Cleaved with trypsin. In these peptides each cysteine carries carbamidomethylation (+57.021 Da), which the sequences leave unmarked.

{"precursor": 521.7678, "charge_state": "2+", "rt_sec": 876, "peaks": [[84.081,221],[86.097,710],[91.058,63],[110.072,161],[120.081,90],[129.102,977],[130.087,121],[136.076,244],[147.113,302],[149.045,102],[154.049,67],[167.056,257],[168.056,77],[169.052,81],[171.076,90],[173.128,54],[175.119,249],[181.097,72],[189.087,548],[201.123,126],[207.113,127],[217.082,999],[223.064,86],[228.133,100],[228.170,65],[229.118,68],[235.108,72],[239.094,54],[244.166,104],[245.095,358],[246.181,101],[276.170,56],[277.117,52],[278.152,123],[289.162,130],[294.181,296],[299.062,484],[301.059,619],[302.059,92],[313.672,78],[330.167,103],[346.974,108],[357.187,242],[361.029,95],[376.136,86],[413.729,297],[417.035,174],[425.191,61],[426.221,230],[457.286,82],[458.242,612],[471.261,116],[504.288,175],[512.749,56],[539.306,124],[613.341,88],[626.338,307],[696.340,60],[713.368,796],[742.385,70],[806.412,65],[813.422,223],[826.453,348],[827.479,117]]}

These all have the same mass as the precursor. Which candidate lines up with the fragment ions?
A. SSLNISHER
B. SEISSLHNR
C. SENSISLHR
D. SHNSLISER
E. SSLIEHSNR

SEISSLHNR, choice B. A count of matched b and y ions gives 1 for A, 12 for B, 4 for C, 1 for D and 2 for E.

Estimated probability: 0.99
Fragment annotation:
| m/z | ion |
|---|---|
| 175.12 | y1 |
| 289.16 | y2 |
| 426.22 | y3 |
| 539.31 | y4 |
| 626.34 | y5 |
| 313.67 | y5²⁺ |
| 713.37 | y6 |
| 357.19 | y6²⁺ |
| 826.45 | y7 |
| 413.73 | y7²⁺ |
| 217.08 | b2 |
| 330.17 | b3 |
| 696.34 | y6-NH3 |
| 189.09 | a2 |
| 173.13 | internal IS-CO |
| 201.12 | internal IS |
| 86.10 | immonium L/I |
| 110.07 | immonium H |